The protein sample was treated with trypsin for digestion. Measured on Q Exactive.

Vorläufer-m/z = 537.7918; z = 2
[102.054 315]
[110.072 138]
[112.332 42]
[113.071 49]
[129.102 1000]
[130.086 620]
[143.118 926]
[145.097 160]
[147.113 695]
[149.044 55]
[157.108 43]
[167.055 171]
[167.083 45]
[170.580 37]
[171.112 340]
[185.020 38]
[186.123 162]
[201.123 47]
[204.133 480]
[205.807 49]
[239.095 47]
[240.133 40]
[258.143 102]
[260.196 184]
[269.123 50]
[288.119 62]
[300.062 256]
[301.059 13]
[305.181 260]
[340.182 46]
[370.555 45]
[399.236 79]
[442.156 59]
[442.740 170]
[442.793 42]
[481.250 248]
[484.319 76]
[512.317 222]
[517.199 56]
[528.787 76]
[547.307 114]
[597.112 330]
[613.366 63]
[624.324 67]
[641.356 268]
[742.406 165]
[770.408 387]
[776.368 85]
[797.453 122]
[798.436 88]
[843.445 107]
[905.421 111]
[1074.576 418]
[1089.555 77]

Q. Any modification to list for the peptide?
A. No.

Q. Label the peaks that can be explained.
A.
- 147.113: y1 +K
- 204.133: y2 +G
- 305.181: y3 +T
- 399.236: b3 +REL
- 512.317: b4 +L
- 641.356: b5 +E
- 770.408: b6 +E
- 129.102: y1-H2O
- 130.086: y1-NH3
- 186.123: y2-H2O
- 269.123: b2-NH3
- 624.324: b5-NH3
- 484.319: a4
- 613.366: a5
- 742.406: a6
- 528.787: precursor-H2O²⁺
- 1074.576: precursor
- 288.119: int. ETG
- 102.054: immonium E

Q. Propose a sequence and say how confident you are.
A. RELLEETGK
Confidence: secure

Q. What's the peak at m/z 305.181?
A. m/z 305.181 is due to y3, that is, the last 3 residues (TGK), charge 1+.

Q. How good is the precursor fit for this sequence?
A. We calculate m/z 537.7931, so the error is -2.5 ppm.

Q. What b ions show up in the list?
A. b3, b4, b5 and b6.